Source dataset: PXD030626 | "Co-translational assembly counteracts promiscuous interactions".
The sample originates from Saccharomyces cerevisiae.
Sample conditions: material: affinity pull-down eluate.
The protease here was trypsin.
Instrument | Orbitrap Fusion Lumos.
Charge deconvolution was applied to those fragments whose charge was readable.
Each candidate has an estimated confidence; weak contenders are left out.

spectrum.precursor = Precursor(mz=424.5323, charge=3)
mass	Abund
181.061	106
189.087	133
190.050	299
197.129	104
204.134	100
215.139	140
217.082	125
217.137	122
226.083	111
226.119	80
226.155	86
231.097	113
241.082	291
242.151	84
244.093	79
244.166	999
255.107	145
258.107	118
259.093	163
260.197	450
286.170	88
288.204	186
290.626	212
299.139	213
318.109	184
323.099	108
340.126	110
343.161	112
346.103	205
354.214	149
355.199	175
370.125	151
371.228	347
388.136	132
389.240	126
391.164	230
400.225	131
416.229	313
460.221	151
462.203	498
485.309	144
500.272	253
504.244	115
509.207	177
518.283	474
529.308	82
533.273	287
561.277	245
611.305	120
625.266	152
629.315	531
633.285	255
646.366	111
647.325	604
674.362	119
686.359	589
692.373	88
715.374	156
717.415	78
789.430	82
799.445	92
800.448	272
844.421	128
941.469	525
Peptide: M(ox)KDAYEEEIK
Confidence: firm, 99%
Competing matches: -
Modified residues: oxidation on M1
Chemical formula: C54H86N12O21S
Calculated monoisotopic mass: 1270.5751 Da
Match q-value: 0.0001
Source protein: General transcriptional corepressor TUP1 (TUP1, P16649)
Organism: Saccharomyces cerevisiae
Measured neutral mass: 1270.575 Da
Stretches of unproven order: M1-D3, I9-K10
Ions assigned: y2 (260.197); y3 (389.240); y4 (518.283); y5 (647.325); b3 (391.164); b4 (462.203); b5 (625.266); y3-H2O (371.228); y4-H2O (500.272); y5-H2O (629.315); internal EEE-H2O (370.125); internal EEE (388.136)